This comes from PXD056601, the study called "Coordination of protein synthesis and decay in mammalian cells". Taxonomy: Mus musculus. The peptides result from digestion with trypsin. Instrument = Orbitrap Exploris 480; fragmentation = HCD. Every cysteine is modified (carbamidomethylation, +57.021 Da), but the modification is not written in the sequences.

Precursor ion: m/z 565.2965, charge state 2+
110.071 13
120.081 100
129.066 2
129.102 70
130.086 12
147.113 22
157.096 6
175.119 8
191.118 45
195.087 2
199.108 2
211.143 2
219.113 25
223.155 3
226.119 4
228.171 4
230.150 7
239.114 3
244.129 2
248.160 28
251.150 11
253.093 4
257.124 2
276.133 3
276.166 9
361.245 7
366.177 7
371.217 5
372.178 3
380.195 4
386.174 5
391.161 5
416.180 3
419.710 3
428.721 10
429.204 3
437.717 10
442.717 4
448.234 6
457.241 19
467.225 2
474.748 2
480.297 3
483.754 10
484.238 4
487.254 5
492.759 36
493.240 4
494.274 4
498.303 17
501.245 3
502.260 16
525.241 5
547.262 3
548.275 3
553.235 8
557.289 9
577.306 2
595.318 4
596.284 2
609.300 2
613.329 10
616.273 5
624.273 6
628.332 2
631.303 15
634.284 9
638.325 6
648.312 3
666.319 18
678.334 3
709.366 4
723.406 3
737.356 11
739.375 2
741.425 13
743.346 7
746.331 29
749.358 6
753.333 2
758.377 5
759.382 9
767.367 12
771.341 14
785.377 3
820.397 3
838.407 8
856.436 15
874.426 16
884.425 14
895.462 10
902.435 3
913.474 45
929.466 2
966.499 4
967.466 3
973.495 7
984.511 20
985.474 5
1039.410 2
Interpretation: GVVKDEPETR (prob. 99%)
Molecular formula: C47H80N14O18 | Calculated mass: 1128.5775 Da | Precursor error: +0.8 ppm | Intensity explained: 20% | Cleavages seen: 7 of 9 | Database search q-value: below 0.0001 | Residues the ladder does not order: G1-V2, P7-E8
Ions assigned: a2 (129.102), b2 (157.096), y1 (175.119), a3 (228.171), y2 (276.166), y7-NH3++ (429.204), y7++ (437.717), y8++ (487.254), y4 (502.260), b6 (628.332), y5 (631.303), y6 (746.331), y7 (874.426), y8 (973.495)
Probably mixed in: FAGDKDHLTK (2+, m/z 566.29): y1 (147.113), b2 (219.113), y2 (248.160), b3 (276.133), y3 (361.245), b4 (391.161), y4 (498.303), y5 (613.329), b6 (634.284), y6 (741.425), b7 (771.341), b8 (884.425), y8 (913.474), y9 (984.511), b9 (985.474)